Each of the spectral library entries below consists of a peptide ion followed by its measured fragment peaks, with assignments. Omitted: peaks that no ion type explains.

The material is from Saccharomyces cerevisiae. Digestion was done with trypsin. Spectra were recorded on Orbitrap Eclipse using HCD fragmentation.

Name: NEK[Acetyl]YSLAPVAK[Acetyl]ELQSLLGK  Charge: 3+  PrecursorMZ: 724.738
peak 169.13 49 = internal PV-CO
peak 173.13 17 = internal SL-CO
peak 186.12 17 = y2-H2O
peak 197.13 30 = internal PV
peak 201.12 15 = internal SL
peak 204.13 89 = y2
peak 242.15 28 = internal AK[Acetyl]
peak 244.09 12 = b2
peak 268.17 30 = internal APV
peak 272.16 15 = internal SLA
peak 282.15 15 = internal EK[Acetyl]-H2O
peak 284.20 14 = internal LLG
peak 300.16 34 = internal EK[Acetyl]
peak 317.22 55 = y3
peak 329.18 13 = internal LQS
peak 334.18 22 = internal K[Acetyl]Y
peak 371.19 37 = internal AK[Acetyl]E
peak 396.19 16 = b3-H2O
peak 413.24 12 = internal K[Acetyl]EL
peak 414.20 92 = b3
peak 430.30 13 = y4
peak 438.27 23 = internal PVAK[Acetyl]
peak 442.27 13 = internal LQSL
peak 517.34 42 = y5
peak 567.31 29 = internal PVAK[Acetyl]E
peak 577.26 31 = b4
peak 628.37 26 = y6-NH3
peak 645.40 25 = y6
peak 646.28 18 = b5-H2O
peak 662.90 46 = y12^2
peak 664.29 21 = b5
peak 758.48 70 = y7
peak 759.37 27 = b6-H2O
peak 777.38 26 = b6
peak 830.41 24 = b7-H2O
peak 831.40 33 = b7-NH3
peak 848.41 100 = b7
peak 869.51 14 = y8-H2O
peak 887.52 93 = y8
peak 1044.53 19 = b9
peak 1057.62 61 = y9
peak 1128.66 92 = y10
peak 1324.79 39 = y12
Posterior probability: 90%